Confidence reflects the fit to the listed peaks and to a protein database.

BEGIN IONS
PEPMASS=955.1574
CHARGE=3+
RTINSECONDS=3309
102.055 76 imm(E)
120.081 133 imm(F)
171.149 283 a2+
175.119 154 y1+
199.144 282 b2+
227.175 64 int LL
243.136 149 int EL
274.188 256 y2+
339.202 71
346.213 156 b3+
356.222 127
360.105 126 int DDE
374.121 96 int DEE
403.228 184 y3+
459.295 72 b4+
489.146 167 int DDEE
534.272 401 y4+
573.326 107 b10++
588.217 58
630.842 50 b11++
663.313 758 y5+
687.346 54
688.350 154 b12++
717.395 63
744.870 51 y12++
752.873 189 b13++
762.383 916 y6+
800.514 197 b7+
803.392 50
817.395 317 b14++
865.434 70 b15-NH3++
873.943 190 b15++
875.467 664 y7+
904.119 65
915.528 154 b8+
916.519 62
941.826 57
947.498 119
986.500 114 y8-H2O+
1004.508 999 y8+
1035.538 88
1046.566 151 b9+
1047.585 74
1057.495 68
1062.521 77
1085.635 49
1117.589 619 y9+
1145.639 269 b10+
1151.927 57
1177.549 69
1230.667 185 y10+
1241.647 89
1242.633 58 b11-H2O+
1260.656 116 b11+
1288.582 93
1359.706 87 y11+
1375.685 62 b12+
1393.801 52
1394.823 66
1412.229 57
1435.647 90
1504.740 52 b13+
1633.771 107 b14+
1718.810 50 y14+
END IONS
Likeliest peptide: VVFLNKVDMVDDEELLELVEMEVR
Confidence: confident, 99%
Mods: none
Precursor mass error: +3.8 ppm
Explained intensity: 85%
Backbone bonds with an ion: 20 of 23
From protein: Elongation factor Tu (tuf, F0RA37)
Observed mass: 2862.450 Da
Cleavage: one end was not made by the enzyme

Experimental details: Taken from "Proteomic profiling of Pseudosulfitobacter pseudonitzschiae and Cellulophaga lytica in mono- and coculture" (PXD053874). Organisms in this study: Cellulophaga lytica and Pseudosulfitobacter pseudonitzschiae. Sample conditions: material: cells from agar colonies; medium: RMAR agar (1.2% agar). The proteins had been digested by trypsin. Instrument: Orbitrap Exploris 480, HCD.